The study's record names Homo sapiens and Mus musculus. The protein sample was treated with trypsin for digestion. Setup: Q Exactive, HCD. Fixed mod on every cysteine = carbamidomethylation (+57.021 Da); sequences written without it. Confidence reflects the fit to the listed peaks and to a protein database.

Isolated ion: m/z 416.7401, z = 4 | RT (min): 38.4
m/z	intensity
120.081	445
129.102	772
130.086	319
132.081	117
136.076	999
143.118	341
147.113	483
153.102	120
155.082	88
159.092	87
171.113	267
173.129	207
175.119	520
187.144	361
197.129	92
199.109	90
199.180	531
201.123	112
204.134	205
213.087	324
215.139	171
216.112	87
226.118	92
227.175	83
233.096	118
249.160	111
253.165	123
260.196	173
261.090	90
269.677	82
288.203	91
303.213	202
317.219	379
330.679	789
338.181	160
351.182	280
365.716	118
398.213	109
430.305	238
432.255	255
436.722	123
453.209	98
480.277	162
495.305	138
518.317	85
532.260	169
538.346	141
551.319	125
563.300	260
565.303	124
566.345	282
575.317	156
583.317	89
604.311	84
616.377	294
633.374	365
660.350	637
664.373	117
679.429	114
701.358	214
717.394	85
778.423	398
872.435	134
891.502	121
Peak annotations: 175.119 [y1], 303.213 [y2], 432.255 [y3], 563.300 [y4], 660.350 [y5], 330.679 [y5^2], 872.435 [y7], 436.722 [y7^2], 227.175 [b2], 551.319 [b10^2], 288.203 [b5-H2O^2], 199.180 [a2], 495.305 [int(LRPQ)]
Sequence: LILRPQAPDPMEKR
Match confidence: 99%
Also possible: n/a
Formula: C73H126N22O20S
Theoretical neutral mass: 1662.9239 Da
Share of listed intensity explained: 26%
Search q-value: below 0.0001
Measured neutral mass: 1662.931 Da
Order not shown by the fragments: L3-A7, P8-D9